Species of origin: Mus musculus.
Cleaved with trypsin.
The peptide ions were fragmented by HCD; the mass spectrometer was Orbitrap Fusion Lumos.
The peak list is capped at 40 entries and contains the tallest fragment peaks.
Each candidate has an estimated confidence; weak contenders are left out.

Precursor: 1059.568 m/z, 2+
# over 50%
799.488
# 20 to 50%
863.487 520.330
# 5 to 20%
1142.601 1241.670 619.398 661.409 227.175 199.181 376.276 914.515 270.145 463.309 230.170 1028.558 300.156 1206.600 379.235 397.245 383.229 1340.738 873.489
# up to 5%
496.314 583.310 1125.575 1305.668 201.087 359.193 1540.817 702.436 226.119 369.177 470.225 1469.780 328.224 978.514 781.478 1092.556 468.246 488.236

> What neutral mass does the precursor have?
The expression (m/z − 1.00728) × 2 evaluates to 2117.121 Da.

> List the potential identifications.
LITSVAEVVNNDPM[+15.9949]VGSK[+229.1629]
Confidence in the match: 95%

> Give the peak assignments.
y6-CH4SO+ at 799.488, y6+ at 863.487, y3+ at 520.330, y9-CH4SO+ at 1142.601, y10-CH4SO+ at 1241.670, y4+ at 619.398, b2+ at 227.175, a2+ at 199.181, y1+ at 376.276, y7-CH4SO+ at 914.515, y2+ at 463.309, tag ion at 230.170, y8-CH4SO+ at 1028.558, VAE internal at 300.156, y9+ at 1206.600, b4-H2O+ at 397.245, y11-CH4SO+ at 1340.738, b5-H2O+ at 496.314, y10+ at 1305.668, TSVA internal at 359.193, y13-CH4SO+ at 1540.817, y5-CH4SO+ at 702.436, y12-CH4SO+ at 1469.780, b3+ at 328.224, y7+ at 978.514, y8+ at 1092.556

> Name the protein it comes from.
Glycogen phosphorylase, liver form (Pygl, Q9ET01), residues 623 to 640.

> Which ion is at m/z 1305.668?
The m/z 1305.668 peak is y10+, meaning the last 10 residues (VNNDPMVGSK), charge 1+.

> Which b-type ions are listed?
b2 and b3.